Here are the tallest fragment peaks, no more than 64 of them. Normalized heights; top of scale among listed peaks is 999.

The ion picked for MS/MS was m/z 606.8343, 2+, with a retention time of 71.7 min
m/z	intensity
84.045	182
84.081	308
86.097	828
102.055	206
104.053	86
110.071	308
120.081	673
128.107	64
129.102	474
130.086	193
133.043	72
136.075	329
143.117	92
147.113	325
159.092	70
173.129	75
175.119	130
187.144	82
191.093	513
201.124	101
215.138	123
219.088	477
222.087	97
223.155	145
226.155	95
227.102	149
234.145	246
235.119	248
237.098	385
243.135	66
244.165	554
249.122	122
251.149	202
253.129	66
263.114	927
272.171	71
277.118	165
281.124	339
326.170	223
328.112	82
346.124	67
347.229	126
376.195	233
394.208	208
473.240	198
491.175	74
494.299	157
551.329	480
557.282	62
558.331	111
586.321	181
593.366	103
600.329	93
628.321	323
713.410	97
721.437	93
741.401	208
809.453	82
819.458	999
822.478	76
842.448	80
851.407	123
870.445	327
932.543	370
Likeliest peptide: (ac)-THLPEVFLSK [85%]; or other [15%]
Mods: acetylation on the N-terminus | Calculated mass: 1211.6550 Da | Precursor error: -0.8 ppm | Taxon: Homo sapiens
Marked peaks: 147.11 [y1] | 234.15 [y2] | 347.23 [y3] | 494.30 [y4] | 593.37 [y5] | 819.46 [y7] | 932.54 [y8] | 281.12 [b2] | 394.21 [b3] | 129.10 [y1-H2O] | 130.09 [y1-NH3] | 263.11 [b2-H2O] | 376.20 [b3-H2O] | 253.13 [a2] | 173.13 [int LS-CO] | 201.12 [int LS] | 223.16 [int HL-CO] | 227.10 [int PE] | 251.15 [int HL] | 326.17 [int PEV] | 473.24 [int PEVF] | 586.32 [int PEVFL] | 84.05 [E-H2O immonium] | 84.08 [K-NH3 immonium] | 86.10 [L/I immonium] | 102.06 [E immonium] | 110.07 [H immonium] | 120.08 [F immonium]

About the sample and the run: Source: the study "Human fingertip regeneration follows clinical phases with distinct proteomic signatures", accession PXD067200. Organism(s): Homo sapiens. Recorded for this sample: material: wound fluid; clinical group: fingertip amputation wound; treatment: silicone finger cap. Peptides were produced with trypsin as the protease. These spectra were measured on Q Exactive HF.